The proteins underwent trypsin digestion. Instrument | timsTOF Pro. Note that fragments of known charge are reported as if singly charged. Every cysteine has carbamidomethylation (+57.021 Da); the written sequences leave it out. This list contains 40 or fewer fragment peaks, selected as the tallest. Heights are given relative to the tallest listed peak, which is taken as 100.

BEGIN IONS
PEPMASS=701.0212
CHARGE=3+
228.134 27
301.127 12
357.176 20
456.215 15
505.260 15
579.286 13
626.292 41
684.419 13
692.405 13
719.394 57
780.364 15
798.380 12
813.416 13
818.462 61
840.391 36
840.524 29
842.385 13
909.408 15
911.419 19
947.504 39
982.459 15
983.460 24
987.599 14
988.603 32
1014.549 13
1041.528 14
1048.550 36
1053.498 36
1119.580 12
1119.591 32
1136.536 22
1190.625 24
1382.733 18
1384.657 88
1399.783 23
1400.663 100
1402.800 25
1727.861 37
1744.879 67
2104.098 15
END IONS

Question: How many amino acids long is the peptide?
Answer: Length: 18 residues.

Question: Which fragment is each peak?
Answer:
y4+	505.260
y5+	719.394
y6+	818.462
y7+	947.504
y8+	1048.550
y9+	1119.591
y10+	1190.625
y15+	1744.879
b2+	228.134
b3+	357.176
b7+	840.391
b8+	911.419
b9+	982.459
b10+	1053.498
y15-NH3+	1727.861
b11-H2O+	1136.536
int. PEWAAA	626.292

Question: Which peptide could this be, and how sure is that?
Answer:
* NLEPEWAAAATEVK(hib)EQTK 0.90

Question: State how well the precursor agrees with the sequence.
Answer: Error in ppm: +2.0 (calculated m/z 701.0198).

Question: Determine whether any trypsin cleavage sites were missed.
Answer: No missed cleavages.